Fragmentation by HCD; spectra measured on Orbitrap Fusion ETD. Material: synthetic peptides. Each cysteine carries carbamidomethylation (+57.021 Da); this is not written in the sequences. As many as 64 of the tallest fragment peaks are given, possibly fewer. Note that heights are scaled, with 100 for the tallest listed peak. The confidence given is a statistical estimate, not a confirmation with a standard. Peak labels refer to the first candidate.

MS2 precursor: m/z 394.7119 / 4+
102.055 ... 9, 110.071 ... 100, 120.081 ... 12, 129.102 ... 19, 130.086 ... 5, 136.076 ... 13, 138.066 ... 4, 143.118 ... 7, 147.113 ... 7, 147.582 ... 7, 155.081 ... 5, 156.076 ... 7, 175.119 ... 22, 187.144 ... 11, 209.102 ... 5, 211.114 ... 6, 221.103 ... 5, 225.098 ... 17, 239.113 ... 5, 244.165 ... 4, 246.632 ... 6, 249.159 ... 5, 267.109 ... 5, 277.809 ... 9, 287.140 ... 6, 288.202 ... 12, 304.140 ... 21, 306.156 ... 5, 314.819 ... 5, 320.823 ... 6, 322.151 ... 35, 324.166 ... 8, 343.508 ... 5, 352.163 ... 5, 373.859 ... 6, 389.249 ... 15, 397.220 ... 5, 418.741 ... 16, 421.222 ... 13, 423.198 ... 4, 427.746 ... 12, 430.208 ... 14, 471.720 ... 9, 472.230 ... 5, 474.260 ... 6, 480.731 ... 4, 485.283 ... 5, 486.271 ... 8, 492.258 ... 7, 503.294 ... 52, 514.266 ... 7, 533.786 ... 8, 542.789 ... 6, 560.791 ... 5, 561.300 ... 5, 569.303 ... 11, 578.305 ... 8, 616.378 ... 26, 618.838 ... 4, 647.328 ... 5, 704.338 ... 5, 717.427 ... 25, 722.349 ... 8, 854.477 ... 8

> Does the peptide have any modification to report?
No, nothing to report.

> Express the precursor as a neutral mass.
First m/z − 1.00728, then × 4: 1574.818 Da.

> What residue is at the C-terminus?
R (arginine).

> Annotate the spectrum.
175.119,y1
288.202,y2
389.249,y3
503.294,y4
616.378,y5
717.427,y6
854.477,y7
427.746,y7 2+
542.789,y9 2+
578.305,y10 2+
322.151,b3
421.222,b4
211.114,b4 2+
492.258,b5
246.632,b5 2+
722.349,b7
430.208,b8 2+
287.140,b8 3+
480.731,b9 2+
320.823,b9 3+
485.283,y4-H2O
486.271,y4-NH3
418.741,y7-H2O 2+
533.786,y9-H2O 2+
569.303,y10-H2O 2+
618.838,y11-H2O 2+
304.140,b3-H2O
704.338,b7-H2O
471.720,b9-H2O 2+
221.103,internal-HT-H2O
225.098,internal-SH
239.113,internal-HT
267.109,internal-EH
306.156,internal-SHV-H2O
324.166,internal-SHV
102.055,Imm-E
110.071,Imm-H
472.230,b9-H2O 2+ M+1

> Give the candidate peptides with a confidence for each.
1) PSHVATEHTLNTLR: very strong

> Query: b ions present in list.
b3, b4, b5, b7, b8 and b9.

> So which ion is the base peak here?
m/z 110.071 is labelled Imm-H, which refers to the immonium ion of histidine.

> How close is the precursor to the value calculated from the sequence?
The deviation from the calculated m/z of 394.7114 is +1.3 ppm.

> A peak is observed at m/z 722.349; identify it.
Ion: b7. m/z: 722.349. Corresponds to the first 7 residues (PSHVATE), charge 1+.